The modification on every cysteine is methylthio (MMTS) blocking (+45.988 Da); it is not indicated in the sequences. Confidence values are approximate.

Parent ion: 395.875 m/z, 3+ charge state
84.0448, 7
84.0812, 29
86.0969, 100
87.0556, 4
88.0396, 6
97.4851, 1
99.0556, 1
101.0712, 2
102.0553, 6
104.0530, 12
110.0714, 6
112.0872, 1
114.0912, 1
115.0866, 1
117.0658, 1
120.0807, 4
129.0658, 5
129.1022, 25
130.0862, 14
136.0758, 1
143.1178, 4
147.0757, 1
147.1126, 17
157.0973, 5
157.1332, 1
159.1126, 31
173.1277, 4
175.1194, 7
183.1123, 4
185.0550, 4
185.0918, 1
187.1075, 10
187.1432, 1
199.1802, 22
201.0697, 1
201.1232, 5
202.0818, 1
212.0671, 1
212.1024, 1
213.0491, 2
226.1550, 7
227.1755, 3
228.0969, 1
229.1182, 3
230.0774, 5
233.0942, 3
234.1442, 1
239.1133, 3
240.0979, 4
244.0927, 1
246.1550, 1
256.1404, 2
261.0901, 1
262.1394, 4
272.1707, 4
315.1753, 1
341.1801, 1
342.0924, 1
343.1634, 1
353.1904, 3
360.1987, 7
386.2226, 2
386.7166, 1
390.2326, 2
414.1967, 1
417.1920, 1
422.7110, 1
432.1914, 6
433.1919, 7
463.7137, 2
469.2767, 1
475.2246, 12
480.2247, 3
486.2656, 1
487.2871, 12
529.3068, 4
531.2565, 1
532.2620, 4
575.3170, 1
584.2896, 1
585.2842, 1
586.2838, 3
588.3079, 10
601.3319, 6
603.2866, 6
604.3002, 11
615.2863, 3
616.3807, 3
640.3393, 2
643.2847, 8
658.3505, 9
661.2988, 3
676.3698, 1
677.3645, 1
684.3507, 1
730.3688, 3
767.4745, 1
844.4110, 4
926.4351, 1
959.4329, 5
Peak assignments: 147.11 = y1; 262.14 = y2; 390.23 = y3; 487.29 = y4; 601.33 = y5; 730.37 = y6; 844.41 = y7; 422.71 = y7(2+); 959.43 = y8; 480.22 = y8(2+); 227.18 = b2; 585.28 = b5; 129.10 = y1-H2O; 130.09 = y1-NH3; 187.11 = y3-NH3(2+); 469.28 = y4-H2O; 414.20 = y7-NH3(2+); 199.18 = a2; 341.18 = int. PKD; 343.16 = int. LDN; 84.04 = immonium E-H2O; 84.08 = immonium K-NH3; 86.10 = immonium L/I; 87.06 = immonium N; 88.04 = immonium D; 102.06 = immonium E
Likeliest peptide: LLDNENPKDK (99%)
PTMs: none; Elemental formula: C50H84N14O19; Monoisotopic mass: 1184.6037 Da; Cleavages seen: 8 of 9; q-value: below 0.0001; Source protein: Antiviral protein SKI8 (SKI8, Q02793); Residues: 45-54; Residues the ladder does not order: none

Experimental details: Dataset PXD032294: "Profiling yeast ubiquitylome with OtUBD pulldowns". Biological source: Saccharomyces cerevisiae. Proteins were proteolysed with trypsin. Spectra from Q Exactive.